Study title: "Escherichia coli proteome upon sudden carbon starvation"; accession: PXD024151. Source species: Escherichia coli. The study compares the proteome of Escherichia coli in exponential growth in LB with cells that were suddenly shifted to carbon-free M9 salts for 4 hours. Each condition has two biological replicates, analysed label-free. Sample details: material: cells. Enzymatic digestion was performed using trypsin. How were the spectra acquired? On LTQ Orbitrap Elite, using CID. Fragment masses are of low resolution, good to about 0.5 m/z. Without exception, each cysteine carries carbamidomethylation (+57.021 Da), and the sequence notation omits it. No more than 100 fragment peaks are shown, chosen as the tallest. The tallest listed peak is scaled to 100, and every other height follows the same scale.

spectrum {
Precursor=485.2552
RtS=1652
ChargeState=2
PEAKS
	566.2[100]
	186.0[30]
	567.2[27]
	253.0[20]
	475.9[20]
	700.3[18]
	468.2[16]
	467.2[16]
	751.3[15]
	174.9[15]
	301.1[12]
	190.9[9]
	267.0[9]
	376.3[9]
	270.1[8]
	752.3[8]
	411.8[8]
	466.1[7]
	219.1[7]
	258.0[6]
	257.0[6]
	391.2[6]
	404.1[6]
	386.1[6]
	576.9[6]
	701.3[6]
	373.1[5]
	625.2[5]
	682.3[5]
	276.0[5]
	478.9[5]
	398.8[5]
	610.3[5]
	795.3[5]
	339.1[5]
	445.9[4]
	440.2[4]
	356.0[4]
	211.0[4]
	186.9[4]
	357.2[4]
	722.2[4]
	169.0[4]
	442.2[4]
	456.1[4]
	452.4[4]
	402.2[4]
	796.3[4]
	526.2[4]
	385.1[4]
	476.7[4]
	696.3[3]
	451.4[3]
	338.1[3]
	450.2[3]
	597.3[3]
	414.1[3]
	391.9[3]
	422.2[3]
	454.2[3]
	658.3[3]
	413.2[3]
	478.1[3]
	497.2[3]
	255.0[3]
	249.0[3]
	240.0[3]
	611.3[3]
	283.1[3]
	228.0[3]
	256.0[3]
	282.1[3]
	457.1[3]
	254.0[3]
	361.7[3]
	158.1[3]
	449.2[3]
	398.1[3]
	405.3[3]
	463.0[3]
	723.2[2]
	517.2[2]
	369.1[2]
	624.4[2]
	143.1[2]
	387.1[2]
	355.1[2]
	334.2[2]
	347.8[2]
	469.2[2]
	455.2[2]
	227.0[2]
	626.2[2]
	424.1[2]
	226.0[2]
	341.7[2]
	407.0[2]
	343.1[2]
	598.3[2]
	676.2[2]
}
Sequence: FAGKPMYR
Assignment confidence: 99%
Mods: none
Precursor mass error: +5.8 ppm
Intensity explained: 34%
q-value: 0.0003
Protein: PTS system fructose-specific EIIB'BC component (fruA, P20966)
Species: Escherichia coli
Neutral mass: 968.496 Da
Explained peaks: 174.9 = y1 | 190.9 = a2 | 219.1 = b2 | 276.0 = b3 | 338.1 = y2 | 376.3 = y6²⁺ | 386.1 = b4-H2O | 404.1 = b4 | 566.2 = y4 | 567.2 = y4 isotope | 751.3 = y6 | 752.3 = y6 isotope | 795.3 = b7